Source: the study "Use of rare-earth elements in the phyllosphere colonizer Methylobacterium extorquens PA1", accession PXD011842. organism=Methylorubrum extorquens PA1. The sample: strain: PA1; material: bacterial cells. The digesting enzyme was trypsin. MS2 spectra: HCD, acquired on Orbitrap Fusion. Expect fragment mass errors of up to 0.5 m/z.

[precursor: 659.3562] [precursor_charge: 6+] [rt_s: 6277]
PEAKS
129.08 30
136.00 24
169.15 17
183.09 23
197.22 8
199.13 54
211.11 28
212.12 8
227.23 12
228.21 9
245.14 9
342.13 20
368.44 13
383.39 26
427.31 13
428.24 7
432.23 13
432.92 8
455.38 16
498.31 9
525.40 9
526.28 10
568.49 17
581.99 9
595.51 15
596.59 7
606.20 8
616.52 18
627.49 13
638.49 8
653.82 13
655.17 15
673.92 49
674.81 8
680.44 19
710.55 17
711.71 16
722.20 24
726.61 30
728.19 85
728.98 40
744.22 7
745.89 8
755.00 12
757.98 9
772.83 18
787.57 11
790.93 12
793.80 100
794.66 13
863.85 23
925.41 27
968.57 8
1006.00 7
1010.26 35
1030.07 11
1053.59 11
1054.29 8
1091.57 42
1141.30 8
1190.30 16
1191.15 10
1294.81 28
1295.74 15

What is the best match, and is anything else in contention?
LIPLMILAALEGKPLPVYGDGLNERDWIHVEDHAR - 99%

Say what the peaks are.
793.80 -> y20^3; 728.19 -> y18^3; 199.13 -> a2; 673.92 -> y17^3; 1091.57 -> y18^2; 1010.26 -> y17^2; 726.61 -> y6; 1294.81 -> y22^2; 383.39 -> y3; 136.00 -> Y immonium; 863.85 -> y22^3 or y7; 568.49 -> b5; 627.49 -> y5; 227.23 -> b2; 787.57 -> b15^2 or y20-18^3; 1053.59 -> b20^2 or y28^3; 581.99 -> y9^2; 498.31 -> y4; 1141.30 -> y19^2; 968.57 -> y25^3; 1006.00 -> y26^3

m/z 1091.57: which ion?
m/z 1091.57 is identified as y18^2, representing the last 18 residues (YGDGLNERDWIHVEDHAR), charge 2+.

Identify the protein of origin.
dTDP-glucose 4,6-dehydratase (rfbB, A0AAX3WLK1), residues 198 to 232; number of other genes with the same peptide: 2.

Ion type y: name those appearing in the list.
y3, y4, y5, y6, y9, y17, y18, y19, y20, y22, y25 and y26.

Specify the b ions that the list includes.
b2 and b5.